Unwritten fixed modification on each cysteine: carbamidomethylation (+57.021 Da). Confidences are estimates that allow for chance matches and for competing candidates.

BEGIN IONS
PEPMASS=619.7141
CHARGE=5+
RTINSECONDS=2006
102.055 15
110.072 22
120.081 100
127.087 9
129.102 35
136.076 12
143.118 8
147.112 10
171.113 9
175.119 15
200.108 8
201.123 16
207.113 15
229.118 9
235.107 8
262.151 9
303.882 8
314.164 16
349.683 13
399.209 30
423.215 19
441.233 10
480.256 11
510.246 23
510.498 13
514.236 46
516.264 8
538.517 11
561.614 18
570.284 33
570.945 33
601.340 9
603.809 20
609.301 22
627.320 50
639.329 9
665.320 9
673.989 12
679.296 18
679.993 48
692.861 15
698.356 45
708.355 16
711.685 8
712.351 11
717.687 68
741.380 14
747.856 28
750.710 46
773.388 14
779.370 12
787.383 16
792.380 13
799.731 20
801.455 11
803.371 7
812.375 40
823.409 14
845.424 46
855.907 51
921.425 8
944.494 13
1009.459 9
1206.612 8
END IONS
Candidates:
#1 DRSPGRHGKPECPVHPTELVFALDHSR - 90%
Elemental formula: C133H208N44O40S | Precursor error: +0.8 ppm | Source protein: Collagen alpha-6(VI) chain (COL6A6, A6NMZ7) | Organism: Homo sapiens
Ion assignments:
175.119,y1+
262.151,y2+
399.209,y3+
200.108,y3++
514.236,y4+
627.320,y5+
314.164,y5++
698.356,y6+
349.683,y6++
845.424,y7+
423.215,y7++
944.494,y8+
692.861,y12++
787.383,b14++
855.907,b15++
570.945,b15+++
679.993,b18+++
717.687,b19+++
750.710,b20+++
799.731,b21+++
823.409,b22+++
201.123,int. LD-CO
229.118,int. LD
441.233,int. PTEL
102.055,immonium E
110.072,immonium H
120.081,immonium F

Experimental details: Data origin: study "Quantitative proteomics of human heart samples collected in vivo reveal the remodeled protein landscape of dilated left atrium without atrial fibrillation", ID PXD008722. Source organism: Homo sapiens. Sample conditions: material: right atrium biopsy; clinical group: mitral valve regurgitation; fraction: 1. The peptides come from proteins digested with trypsin. The fragmentation method was HCD, and the measurements were made on Q Exactive.